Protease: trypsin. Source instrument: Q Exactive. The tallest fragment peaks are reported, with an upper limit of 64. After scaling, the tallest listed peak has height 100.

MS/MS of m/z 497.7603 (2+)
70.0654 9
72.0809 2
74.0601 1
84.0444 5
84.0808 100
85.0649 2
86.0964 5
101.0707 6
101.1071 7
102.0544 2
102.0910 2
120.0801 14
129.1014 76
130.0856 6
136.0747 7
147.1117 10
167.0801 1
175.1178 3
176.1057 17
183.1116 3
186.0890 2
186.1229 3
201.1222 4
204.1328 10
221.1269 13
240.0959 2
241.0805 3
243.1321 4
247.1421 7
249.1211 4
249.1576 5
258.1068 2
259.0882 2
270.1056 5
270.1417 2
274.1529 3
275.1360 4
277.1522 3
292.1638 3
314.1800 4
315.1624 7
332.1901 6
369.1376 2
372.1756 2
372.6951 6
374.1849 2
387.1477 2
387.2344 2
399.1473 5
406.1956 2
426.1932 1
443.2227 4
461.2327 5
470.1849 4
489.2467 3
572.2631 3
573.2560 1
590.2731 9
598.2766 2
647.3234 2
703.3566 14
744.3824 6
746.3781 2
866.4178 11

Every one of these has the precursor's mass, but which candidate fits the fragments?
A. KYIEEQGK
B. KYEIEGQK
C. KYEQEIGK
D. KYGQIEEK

A: KYIEEQGK. Totals of matched b and y ions: 8 for A, 6 for B, 6 for C and 4 for D.

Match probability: 0.99
Identified fragments:
immonium K-NH3: 84.0808
y1-H2O: 129.1014
y6: 703.3566
y7: 866.4178
y1: 147.1117
y2: 204.1328
y5: 590.2731
immonium Y: 136.0747
a1: 101.1071
y3-NH3: 315.1624
y3: 332.1901
y1-NH3: 130.0856
immonium Q: 101.0707
y4: 461.2327
immonium E-H2O: 84.0444
immonium L/I: 86.0964
y3-H2O: 314.1800
y4-H2O: 443.2227
b2-NH3: 275.1360
b2: 292.1638
b2-H2O: 274.1529
y5-H2O: 572.2631
y2-H2O: 186.1229
p-NH3²⁺: 489.2467
int(EEQ): 387.1477
int(EEQ-H2O): 369.1376
int(IEE): 372.1756
immonium E: 102.0544
int(YIE): 406.1956
b3-H2O: 387.2344